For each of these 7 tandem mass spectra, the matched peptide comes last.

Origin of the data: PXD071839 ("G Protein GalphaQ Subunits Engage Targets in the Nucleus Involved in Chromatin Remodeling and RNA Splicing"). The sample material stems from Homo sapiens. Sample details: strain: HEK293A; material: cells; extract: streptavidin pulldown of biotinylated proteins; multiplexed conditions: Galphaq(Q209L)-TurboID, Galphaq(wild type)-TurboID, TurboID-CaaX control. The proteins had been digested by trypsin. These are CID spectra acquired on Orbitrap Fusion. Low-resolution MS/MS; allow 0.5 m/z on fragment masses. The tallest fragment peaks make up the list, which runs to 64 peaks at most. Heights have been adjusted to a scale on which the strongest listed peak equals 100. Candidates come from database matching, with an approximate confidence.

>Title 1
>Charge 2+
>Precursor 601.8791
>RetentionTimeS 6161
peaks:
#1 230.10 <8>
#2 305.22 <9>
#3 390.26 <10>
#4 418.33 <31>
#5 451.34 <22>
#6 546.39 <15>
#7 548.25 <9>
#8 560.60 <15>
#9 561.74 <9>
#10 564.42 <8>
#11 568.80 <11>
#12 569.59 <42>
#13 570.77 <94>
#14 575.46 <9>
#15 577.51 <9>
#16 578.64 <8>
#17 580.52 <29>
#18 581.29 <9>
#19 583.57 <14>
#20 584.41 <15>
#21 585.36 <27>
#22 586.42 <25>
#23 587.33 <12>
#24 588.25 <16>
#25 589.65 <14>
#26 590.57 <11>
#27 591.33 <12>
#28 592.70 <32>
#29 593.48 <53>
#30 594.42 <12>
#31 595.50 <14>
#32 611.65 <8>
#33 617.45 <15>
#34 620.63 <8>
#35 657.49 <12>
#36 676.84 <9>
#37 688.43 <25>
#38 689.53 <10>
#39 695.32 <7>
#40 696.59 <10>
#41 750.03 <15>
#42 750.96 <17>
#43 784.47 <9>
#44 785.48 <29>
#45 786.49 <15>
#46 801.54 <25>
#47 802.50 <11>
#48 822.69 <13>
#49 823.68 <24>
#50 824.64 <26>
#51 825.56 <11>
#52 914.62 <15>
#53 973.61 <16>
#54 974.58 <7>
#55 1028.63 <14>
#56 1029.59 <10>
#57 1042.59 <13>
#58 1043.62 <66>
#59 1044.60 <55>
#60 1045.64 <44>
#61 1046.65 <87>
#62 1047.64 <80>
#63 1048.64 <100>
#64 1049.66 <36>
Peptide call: [TMTpro]-LQAALINR
Conf.: very strong
Not ruled out: -
Modifications: a TMTpro tag on the N-terminus
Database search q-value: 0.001
Fragment assignments: 592.70 = p-H2O++; 418.33 = b1; 785.48 = y7; 688.43 = b4; 801.54 = b5; 586.42 = y5; 786.49 = y7 iso1; 914.62 = b6; 546.39 = b2; 617.45 = b3; 1028.63 = b7; 657.49 = y6; 587.33 = y5 iso1; 802.50 = b5 iso1; 390.26 = a1; 1029.59 = b7 iso1; 689.53 = b4 iso1; 784.47 = b5-NH3

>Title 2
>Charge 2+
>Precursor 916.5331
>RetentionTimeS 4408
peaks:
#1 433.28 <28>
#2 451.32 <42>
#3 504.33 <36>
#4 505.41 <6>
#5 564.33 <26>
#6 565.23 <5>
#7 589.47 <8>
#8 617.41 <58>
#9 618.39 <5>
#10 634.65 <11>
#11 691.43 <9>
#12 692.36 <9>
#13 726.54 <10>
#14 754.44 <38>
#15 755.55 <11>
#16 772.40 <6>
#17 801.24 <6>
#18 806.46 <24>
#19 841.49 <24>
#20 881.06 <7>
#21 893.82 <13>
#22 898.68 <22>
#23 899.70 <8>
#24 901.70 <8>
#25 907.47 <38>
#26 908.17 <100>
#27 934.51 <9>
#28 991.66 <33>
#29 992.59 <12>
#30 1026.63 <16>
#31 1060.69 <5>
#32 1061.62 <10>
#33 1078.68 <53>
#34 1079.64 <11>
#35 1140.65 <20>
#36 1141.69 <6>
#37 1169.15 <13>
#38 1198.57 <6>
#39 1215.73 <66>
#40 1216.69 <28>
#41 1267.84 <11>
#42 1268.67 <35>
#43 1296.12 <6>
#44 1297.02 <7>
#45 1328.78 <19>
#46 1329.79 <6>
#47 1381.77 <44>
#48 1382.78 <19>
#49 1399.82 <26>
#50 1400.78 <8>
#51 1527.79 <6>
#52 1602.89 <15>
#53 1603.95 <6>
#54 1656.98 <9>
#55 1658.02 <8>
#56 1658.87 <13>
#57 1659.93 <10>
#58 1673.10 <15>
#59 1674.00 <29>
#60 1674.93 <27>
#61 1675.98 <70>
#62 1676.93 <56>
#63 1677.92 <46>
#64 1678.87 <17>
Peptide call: [TMTpro]-QALHSGQNQLK[TMTpro]
Conf.: very strong
Not ruled out: -
Modifications: a TMTpro tag on the N-terminus and a TMTpro tag on K11
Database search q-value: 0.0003
Fragment assignments: 1215.73 = y8; 617.41 = b3; 1078.68 = y7; 1381.77 = b10; 451.32 = y1; 907.47 = p-H2O++; 754.44 = b4; 504.33 = b2; 1268.67 = b9; 991.66 = y6; 433.28 = b1; 1216.69 = y8 iso1; 564.33 = y2; 1399.82 = y10; 806.46 = y4; 841.49 = b5; 1140.65 = b8; 1328.78 = y9; 1026.63 = b7; 992.59 = y6 iso1; 755.55 = b4 iso1; 1079.64 = y7 iso1; 1061.62 = y7-NH3; 726.54 = a4; 692.36 = y3; 934.51 = y5; 691.43 = b10++ or y10-H2O++; 1400.78 = y10 iso1; 589.47 = a3; 505.41 = b2 iso1; 1329.79 = y9 iso1; 1141.69 = b8 iso1; 1198.57 = y8-NH3; 565.23 = y2 iso1; 618.39 = b3 iso1; 1060.69 = y7-H2O

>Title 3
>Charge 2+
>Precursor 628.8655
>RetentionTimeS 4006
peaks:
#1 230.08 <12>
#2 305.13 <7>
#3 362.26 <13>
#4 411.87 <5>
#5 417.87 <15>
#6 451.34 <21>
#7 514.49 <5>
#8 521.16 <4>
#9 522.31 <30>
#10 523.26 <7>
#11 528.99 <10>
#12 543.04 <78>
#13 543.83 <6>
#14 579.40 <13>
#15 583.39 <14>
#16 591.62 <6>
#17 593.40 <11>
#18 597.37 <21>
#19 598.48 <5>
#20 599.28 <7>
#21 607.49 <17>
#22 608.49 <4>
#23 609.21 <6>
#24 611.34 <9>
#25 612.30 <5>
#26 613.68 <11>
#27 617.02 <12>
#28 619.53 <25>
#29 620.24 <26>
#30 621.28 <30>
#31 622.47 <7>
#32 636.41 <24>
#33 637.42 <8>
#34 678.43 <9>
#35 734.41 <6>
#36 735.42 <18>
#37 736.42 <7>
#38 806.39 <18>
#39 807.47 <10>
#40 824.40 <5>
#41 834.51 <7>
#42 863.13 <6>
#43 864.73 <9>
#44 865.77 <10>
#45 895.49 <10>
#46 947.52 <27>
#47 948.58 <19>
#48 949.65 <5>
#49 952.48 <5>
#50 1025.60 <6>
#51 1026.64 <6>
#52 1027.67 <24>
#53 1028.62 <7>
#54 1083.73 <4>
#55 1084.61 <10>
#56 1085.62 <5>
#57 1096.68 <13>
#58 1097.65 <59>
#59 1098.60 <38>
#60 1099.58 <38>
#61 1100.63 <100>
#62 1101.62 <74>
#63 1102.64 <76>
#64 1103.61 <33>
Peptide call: [TMTpro]-GC[Carbamidomethyl]VGGAK[TMTpro]
Conf.: very strong
Not ruled out: -
Modifications: a TMTpro tag on the N-terminus, carbamidomethylation on C2 and a TMTpro tag on K7
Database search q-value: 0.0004
Fragment assignments: 621.28 = b3; 522.31 = b2 or y2; 636.41 = y4; 451.34 = y1; 735.42 = b5 or y5; 806.39 = b6; 579.40 = y3; 362.26 = b1; 593.40 = a3; 895.49 = y6; 807.47 = b6 iso1; 678.43 = b4; 637.42 = y4 iso1; 622.47 = b3 iso1

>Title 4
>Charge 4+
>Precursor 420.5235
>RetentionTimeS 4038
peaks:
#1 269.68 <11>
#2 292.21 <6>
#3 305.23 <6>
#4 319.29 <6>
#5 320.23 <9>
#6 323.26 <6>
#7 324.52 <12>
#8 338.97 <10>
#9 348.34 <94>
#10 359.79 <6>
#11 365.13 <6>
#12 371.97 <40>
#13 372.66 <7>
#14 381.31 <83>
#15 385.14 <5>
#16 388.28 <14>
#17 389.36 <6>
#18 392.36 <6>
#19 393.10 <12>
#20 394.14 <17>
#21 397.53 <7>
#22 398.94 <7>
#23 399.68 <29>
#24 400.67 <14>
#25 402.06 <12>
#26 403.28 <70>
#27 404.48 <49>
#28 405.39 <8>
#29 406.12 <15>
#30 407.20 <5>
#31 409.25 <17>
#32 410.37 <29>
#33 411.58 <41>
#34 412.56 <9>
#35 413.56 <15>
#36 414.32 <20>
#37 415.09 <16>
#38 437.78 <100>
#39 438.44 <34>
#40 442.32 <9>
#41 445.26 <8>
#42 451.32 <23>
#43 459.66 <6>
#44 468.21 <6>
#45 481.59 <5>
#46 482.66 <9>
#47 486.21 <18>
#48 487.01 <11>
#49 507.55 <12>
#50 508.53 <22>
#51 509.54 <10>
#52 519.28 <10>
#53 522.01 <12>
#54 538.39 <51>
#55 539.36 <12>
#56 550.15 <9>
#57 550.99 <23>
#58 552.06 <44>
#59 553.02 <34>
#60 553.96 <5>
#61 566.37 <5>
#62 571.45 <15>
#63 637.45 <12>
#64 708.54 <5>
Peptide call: [TMTpro]-HK[TMTpro]PAVSK[TMTpro]
Conf.: very strong
Not ruled out: -
Modifications: a TMTpro tag on the N-terminus, a TMTpro tag on K2 and a TMTpro tag on K7
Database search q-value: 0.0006
Fragment assignments: 437.78 = b2++; 348.34 = b4+++; 381.31 = b5+++; 403.28 = y5++; 538.39 = y2; 451.32 = y1; 414.32 = a1; 571.45 = b5++; 637.45 = y3; 522.01 = b4++; 539.36 = y2 iso1; 442.32 = b1; 708.54 = y4

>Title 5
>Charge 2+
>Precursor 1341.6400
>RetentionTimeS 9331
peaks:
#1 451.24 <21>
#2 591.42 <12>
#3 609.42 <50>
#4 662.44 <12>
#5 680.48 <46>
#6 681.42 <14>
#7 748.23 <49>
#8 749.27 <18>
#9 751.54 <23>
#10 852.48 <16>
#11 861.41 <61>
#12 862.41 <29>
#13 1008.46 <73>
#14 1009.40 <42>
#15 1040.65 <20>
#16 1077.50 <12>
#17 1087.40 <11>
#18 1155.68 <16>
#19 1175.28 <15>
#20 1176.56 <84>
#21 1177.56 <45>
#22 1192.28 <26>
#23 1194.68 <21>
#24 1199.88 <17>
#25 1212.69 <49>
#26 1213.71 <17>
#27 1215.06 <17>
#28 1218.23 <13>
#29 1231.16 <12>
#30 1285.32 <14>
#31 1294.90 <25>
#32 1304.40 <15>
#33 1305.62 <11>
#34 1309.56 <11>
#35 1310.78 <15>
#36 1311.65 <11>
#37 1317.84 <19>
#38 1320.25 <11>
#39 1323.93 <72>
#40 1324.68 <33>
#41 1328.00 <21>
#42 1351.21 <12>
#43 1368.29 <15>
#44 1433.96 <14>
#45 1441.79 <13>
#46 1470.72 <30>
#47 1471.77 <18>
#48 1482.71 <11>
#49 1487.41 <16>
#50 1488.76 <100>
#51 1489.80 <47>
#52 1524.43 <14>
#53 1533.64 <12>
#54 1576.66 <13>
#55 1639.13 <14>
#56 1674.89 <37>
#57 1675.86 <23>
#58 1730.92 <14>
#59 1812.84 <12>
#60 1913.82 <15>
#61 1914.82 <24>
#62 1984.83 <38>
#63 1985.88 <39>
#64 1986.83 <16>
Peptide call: [Acetyl]-ADAFGDELFSVFEGDSTTAAGTK[TMTpro]
Conf.: very strong
Not ruled out: -
Modifications: acetylation on the N-terminus and a TMTpro tag on K23
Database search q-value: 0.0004
Fragment assignments: 1488.76 = y12; 1176.56 = b11-H2O; 1008.46 = b9; 861.41 = b8; 609.42 = y3; 1212.69 = y10; 748.23 = b7; 1489.80 = y12 iso1; 680.48 = y4; 1177.56 = b11-H2O iso1; 1009.40 = b9 iso1; 1985.88 = b19-H2O iso1; 1984.83 = b19-H2O; 1674.89 = y14; 1324.68 = y11-NH3; 1470.72 = b13; 862.41 = b8 iso1; 1192.28 = y20++; 751.54 = y5; 1675.86 = y14 iso1; 451.24 = y1; 1194.68 = y10-H2O or b11; 1040.65 = y8; 749.27 = b7 iso1; 1213.71 = y10 iso1; 852.48 = y6; 1155.68 = y9; 1913.82 = b18-H2O; 681.42 = y4 iso1; 1285.32 = y22++; 662.44 = y4-H2O or y11-H2O++; 1812.84 = b17-H2O; 1077.50 = b10-H2O; 591.42 = y3-H2O

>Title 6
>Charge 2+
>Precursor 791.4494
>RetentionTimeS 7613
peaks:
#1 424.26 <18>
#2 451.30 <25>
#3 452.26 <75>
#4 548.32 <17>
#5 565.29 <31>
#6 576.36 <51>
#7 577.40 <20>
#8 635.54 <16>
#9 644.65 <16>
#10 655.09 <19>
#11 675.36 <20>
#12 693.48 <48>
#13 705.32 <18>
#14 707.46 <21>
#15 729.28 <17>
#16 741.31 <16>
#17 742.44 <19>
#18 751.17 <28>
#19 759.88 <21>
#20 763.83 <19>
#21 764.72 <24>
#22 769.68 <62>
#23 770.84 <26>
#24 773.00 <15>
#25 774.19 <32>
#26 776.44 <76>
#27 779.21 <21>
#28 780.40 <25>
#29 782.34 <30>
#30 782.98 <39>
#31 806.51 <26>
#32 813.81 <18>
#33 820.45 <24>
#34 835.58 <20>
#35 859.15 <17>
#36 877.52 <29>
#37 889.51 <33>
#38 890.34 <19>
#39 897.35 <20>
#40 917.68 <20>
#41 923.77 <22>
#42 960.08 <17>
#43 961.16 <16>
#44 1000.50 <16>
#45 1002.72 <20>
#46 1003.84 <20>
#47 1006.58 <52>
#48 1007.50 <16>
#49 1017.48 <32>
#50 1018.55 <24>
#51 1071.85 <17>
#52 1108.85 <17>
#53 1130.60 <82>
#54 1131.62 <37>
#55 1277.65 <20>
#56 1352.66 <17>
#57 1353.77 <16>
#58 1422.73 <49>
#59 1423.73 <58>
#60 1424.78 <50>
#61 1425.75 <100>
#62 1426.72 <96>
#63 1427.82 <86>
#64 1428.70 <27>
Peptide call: [TMTpro]-FLQLAESNTVR
Conf.: very strong
Not ruled out: -
Modifications: a TMTpro tag on the N-terminus
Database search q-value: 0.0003
Fragment assignments: 1130.60 = y10; 776.44 = y7; 452.26 = b1; 1006.58 = b6; 576.36 = y5; 693.48 = b3; 1131.62 = y10 iso1; 889.51 = y8; 1017.48 = y9; 565.29 = b2; 782.34 = p-H2O++; 877.52 = b5; 806.51 = b4; 1018.55 = y9 iso1; 577.40 = y5 iso1; 675.36 = b3-H2O; 890.34 = y8 iso1; 705.32 = y6; 424.26 = a1; 1000.50 = y9-NH3; 1007.50 = b6 iso1

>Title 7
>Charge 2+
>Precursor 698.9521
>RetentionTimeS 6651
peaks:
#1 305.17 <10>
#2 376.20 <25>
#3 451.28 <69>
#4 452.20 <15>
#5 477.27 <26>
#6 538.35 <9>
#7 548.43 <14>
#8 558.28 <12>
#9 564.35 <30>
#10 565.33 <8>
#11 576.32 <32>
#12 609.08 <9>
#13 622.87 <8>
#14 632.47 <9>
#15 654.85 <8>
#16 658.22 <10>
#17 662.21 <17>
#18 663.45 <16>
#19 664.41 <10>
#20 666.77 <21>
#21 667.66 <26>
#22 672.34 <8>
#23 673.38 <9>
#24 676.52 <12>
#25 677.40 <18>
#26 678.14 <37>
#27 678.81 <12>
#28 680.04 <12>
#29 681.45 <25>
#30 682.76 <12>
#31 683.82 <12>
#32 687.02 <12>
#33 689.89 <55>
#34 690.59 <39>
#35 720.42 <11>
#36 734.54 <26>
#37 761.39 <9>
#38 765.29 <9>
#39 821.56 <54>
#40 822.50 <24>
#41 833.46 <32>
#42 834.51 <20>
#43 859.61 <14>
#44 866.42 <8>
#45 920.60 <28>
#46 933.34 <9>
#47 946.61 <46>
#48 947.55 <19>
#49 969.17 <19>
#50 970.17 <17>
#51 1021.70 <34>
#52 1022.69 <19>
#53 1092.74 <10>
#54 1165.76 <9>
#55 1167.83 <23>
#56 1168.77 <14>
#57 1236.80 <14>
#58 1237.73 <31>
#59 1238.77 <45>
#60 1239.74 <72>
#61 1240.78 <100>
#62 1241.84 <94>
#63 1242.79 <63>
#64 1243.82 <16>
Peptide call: [TMTpro]-ATVSGLLK[TMTpro]
Conf.: very strong
Not ruled out: -
Modifications: a TMTpro tag on the N-terminus and a TMTpro tag on K8
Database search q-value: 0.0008
Fragment assignments: 451.28 = y1; 689.89 = p-H2O++; 821.56 = y5; 946.61 = b7; 1021.70 = y7; 833.46 = b6; 576.32 = b3; 564.35 = y2; 920.60 = y6; 477.27 = b2; 734.54 = y4; 376.20 = b1; 822.50 = y5 iso1; 834.51 = b6 iso1; 947.55 = b7 iso1; 1022.69 = y7 iso1; 677.40 = y3; 452.20 = y1 iso1; 548.43 = a3; 558.28 = b3-H2O; 720.42 = b5; 565.33 = y2 iso1